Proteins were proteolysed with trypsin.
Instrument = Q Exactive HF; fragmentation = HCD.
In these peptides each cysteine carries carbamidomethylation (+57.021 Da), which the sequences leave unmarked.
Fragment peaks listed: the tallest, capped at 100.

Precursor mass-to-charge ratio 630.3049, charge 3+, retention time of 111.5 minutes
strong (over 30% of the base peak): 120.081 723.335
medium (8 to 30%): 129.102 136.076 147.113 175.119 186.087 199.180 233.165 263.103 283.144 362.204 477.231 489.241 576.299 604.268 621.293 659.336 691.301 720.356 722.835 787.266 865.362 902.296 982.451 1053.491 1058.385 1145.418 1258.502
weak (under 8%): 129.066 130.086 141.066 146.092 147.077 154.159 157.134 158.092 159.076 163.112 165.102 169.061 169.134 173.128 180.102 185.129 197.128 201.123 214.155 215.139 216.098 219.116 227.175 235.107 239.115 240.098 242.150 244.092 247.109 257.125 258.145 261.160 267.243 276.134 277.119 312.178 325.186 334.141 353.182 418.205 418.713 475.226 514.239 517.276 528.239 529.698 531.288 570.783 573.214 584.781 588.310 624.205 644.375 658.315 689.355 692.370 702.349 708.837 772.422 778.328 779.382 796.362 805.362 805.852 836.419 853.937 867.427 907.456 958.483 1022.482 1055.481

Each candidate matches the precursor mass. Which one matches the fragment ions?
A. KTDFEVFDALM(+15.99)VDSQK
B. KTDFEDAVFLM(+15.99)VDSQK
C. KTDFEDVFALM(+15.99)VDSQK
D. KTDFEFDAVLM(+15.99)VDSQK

Best fit: A

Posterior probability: 0.99
Fragment ions: 120.081: imm. F, 723.335: y6+, 129.102: y1-H2O+, 720.356: b6+, 576.299: y5+, 982.451: b8+, 659.336: y6-CH4SO+, 1053.491: b9+, 147.113: y1+, 477.231: y4+, 621.293: b5+, 362.204: y3+, 130.086: y1-NH3+, 836.419: y7+, 772.422: y7-CH4SO+, 702.349: b6-H2O+, 258.145: y2-NH3+, 475.226: internal LM(+15.99)VD, 907.456: y8+, 958.483: y9-CH4SO+, 867.427: b7+, 1022.482: y9+, 334.141: internal FDA, 418.713: y7++
Apparently also in the isolation window: FYDQLNHHIFELVSSSDANER/4 at m/z 631.05, with 175.119: y1+, 418.205: y3+, 489.241: y4+, 604.268: y5+, 691.301: y6+, 778.328: y7+, 865.362: y8+